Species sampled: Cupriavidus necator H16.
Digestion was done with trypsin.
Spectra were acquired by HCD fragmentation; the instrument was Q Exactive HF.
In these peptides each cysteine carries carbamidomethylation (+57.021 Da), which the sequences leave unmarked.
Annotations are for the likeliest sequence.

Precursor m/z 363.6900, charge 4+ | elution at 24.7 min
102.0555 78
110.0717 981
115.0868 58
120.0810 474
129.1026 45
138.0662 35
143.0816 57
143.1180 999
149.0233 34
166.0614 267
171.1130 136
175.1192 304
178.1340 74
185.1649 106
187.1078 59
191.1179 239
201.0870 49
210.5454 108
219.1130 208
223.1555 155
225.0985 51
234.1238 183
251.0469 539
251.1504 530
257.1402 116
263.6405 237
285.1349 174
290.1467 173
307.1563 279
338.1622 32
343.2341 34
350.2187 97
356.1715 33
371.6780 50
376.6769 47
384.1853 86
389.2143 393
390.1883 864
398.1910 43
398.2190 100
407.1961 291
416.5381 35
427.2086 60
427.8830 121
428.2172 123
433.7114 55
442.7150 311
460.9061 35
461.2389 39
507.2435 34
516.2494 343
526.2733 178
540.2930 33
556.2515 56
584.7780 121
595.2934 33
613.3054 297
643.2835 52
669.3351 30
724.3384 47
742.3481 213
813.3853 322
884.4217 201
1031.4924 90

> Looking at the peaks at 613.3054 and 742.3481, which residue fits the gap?
The match is glutamate (E): gap 129.0427, residue mass 129.0426.

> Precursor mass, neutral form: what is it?
1450.731 Da; that is (m/z − 1.00728) times 4.

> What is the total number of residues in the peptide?
13 residues long.

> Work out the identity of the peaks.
{"102.0555": "Imm-E", "110.0717": "Imm-H", "115.0868": "int. AA-28", "120.0810": "Imm-F", "143.0816": "int. AA", "143.1180": "a2", "171.1130": "b2", "175.1192": "y1", "191.1179": "int. FA-28", "201.0870": "int. AE", "219.1130": "int. FA", "223.1555": "int. LH-28", "225.0985": "int. SH", "251.1504": "int. LH", "257.1402": "int. HF-28", "263.6405": "y4^2+", "285.1349": "int. HF", "290.1467": "y2", "307.1563": "y5^2+", "350.2187": "int. VLH", "356.1715": "int. HFA", "371.6780": "y6^2+", "389.2143": "y3", "390.1883": "y10^3+", "398.1910": "y7-18^2+", "398.2190": "int. LHF", "407.1961": "y7^2+", "427.2086": "int. HFAA", "427.8830": "y11^3+", "428.2172": "y11^3+ 13C", "433.7114": "y8-18^2+", "442.7150": "y8^2+", "460.9061": "y12^3+", "461.2389": "y12^3+ 13C", "507.2435": "y9-18^2+", "516.2494": "y9^2+", "526.2733": "y4", "584.7780": "y10^2+", "595.2934": "y5-18", "613.3054": "y5", "724.3384": "y6-18", "742.3481": "y6", "813.3853": "y7", "884.4217": "y8", "1031.4924": "y9"}

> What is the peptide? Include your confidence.
* AVLHFAAESHVDR [near certain]